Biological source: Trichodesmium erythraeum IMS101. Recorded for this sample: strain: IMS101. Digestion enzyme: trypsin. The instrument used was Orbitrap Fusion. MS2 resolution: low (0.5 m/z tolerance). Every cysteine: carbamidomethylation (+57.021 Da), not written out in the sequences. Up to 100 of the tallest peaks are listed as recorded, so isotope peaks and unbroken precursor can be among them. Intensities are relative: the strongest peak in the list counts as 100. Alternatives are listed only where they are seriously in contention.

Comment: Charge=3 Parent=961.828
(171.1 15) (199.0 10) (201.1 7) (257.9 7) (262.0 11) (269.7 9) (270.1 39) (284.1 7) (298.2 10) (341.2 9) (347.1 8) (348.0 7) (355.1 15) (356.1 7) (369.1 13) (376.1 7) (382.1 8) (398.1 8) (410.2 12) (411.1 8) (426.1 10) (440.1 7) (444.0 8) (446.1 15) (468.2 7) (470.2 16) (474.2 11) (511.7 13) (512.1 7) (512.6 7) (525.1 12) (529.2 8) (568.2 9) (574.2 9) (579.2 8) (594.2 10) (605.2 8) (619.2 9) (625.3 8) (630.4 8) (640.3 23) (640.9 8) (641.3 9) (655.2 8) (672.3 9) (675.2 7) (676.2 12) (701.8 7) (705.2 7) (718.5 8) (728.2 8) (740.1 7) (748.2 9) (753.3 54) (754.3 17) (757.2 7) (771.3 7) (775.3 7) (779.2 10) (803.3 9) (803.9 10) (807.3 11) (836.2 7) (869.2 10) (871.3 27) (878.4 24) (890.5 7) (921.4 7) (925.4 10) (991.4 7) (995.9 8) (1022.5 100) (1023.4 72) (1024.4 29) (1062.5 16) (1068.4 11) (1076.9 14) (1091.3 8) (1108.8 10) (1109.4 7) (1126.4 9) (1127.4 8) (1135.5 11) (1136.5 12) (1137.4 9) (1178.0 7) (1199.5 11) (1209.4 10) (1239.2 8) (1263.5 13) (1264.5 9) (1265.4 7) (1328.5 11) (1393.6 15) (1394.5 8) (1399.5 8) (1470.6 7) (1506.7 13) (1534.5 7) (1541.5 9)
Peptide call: GM[Oxidation]GLVSQVFNESILEQLPGDIGIGHTR (probable)
Monoisotopic mass: 2882.4596 Da
Backbone bonds with an ion: 9 of 26
Species: Trichodesmium erythraeum
Measured neutral mass: 2882.462 Da
Residues the ladder does not order: G1-G3, L4-V5, S6-E15, G19-D20, G22-I23, G24-R27
Assigned peaks: 262.0 b3; 347.1 a4; 446.1 a5; 470.2 y4; 474.2 b5; 511.7 y10++; 640.3 y6; 672.3 b7-NH3; 753.3 y7; 754.3 y7 isotope; 771.3 b8-NH3; 925.4 y9; 1022.5 y10; 1023.4 y10 isotope; 1135.5 y11; 1263.5 y12; 1264.5 y12 isotope